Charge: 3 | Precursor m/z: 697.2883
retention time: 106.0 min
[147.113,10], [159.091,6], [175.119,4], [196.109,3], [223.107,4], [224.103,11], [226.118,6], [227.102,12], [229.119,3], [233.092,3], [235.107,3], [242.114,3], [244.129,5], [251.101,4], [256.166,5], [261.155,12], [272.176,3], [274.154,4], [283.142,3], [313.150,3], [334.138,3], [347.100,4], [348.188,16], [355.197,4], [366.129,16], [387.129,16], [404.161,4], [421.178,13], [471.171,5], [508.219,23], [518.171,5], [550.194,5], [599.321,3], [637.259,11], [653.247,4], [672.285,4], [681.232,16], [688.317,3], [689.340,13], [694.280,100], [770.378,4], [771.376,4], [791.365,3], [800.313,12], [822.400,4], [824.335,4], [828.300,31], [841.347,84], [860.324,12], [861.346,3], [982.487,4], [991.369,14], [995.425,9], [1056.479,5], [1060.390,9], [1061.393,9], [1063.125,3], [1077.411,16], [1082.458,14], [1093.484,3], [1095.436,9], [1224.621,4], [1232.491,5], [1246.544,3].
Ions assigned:
m/z 147.113: y1 +K
m/z 261.155: y2 +N
m/z 348.188: y3 +S
m/z 508.219: y4 +C[Carbamidomethyl]
m/z 637.259: y5 +E
m/z 694.280: y6 +G
m/z 841.347: y7 +F
m/z 421.178: y7^2
m/z 518.171: b4
m/z 681.232: b5 +Y
m/z 828.300: b6 +F
m/z 991.369: b7 +Y
m/z 244.129: y2-NH3
m/z 824.335: y7-NH3
m/z 995.425: y8-NH3
m/z 1082.458: y9-NH3
m/z 1060.390: b8-H2O
m/z 1232.491: b9-NH3
m/z 800.313: a6
m/z 223.107: internal YS-CO
m/z 227.102: internal PE
m/z 233.092: internal YS-H2O
m/z 251.101: internal YS
m/z 334.138: internal FGE
m/z 347.100: internal GEC[Carbamidomethyl]
m/z 471.171: internal C[Carbamidomethyl]YF
m/z 550.194: internal PEC[Carbamidomethyl]Y
m/z 860.324: internal PEC[Carbamidomethyl]YFY
m/z 1061.393: b8-H2O iso1
Sequence: MPEC[Carbamidomethyl]YFYSK[Carbamyl]FGEC[Carbamidomethyl]SNK
Est. probability: 0.90
Could also be: [Carbamyl]-MPEC[Carbamidomethyl]YFYSKFGEC[Carbamidomethyl]SNK, 0.10
Same sequence; the site is what is uncertain.
Modified residues: carbamidomethylation on C4, carbamylation on K9 and carbamidomethylation on C13
Elemental formula: C91H128N22O29S3
Error: +2.4 ppm
Intensity explained: 70%
Backbone bonds with an ion: 11 of 15
From protein: Cleavage and polyadenylation specificity factor subunit 4 (CPSF4, O95639)
Species: Homo sapiens
Order not fixed by the main ion series: M1-C4, S8-K9

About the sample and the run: The sample comes from Homo sapiens. Sample conditions: strain: LoVo. Protease for the digest: trypsin. Spectra were acquired by HCD fragmentation.